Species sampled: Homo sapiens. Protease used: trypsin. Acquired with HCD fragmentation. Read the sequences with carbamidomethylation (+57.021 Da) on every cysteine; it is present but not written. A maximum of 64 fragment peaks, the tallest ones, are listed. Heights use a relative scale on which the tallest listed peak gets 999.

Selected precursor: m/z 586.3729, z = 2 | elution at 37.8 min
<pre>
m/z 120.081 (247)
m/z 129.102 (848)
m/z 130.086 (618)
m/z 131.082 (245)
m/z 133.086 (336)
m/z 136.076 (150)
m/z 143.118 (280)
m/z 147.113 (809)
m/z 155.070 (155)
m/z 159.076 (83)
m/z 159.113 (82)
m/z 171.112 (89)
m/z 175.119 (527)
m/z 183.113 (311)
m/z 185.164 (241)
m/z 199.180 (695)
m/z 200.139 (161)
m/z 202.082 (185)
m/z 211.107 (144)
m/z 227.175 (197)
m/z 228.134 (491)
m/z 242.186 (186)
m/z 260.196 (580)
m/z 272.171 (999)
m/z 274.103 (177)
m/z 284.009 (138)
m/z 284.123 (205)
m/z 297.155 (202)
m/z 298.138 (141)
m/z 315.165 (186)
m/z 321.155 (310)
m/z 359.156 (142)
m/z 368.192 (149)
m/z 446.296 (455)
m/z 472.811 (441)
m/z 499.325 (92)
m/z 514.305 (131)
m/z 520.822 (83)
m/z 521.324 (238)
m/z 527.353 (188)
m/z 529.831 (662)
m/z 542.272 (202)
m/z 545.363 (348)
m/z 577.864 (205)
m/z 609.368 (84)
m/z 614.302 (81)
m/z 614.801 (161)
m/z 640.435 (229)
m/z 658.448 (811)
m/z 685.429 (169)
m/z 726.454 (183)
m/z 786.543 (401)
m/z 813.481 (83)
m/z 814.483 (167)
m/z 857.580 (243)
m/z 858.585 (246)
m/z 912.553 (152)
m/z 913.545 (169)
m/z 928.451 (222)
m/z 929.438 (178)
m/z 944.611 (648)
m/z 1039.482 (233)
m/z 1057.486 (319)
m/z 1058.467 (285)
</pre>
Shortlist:
  INSAKLVSVLK - 0.99
Mods: none
Elemental formula: C53H98N14O15
Theoretical neutral mass: 1170.7336 Da
Error: -2.0 ppm
Share of listed intensity explained: 57%
Cleavages seen: 10 of 10
Protein's organism: Homo sapiens
Neutral mass: 1170.731 Da
Stretches of unproven order: none
Fragment ions: 129.102 (y1-H2O); 658.448 (y6); 147.113 (y1); 529.831 (y10++); 944.611 (y9); 130.086 (y1-NH3); 260.196 (y2); 228.134 (b2); 446.296 (y4); 472.811 (y9++); 786.543 (y7); 545.363 (y5); 858.585 (y8 M+1); 131.082 (int(SA-CO)); 857.580 (y8); 640.435 (y6-H2O); 577.864 (parent-NH3++); 297.155 (b3-H2O); 527.353 (y5-H2O); 315.165 (b3); 242.186 (y2-H2O); 202.082 (int(NS)); 726.454 (b7); 200.139 (a2); 912.553 (b9); 368.192 (b4-H2O); 211.107 (b2-NH3); 298.138 (b3-NH3); 609.368 (b6-H2O); 159.076 (int(SA)); 520.822 (y10-H2O++); 813.481 (b8)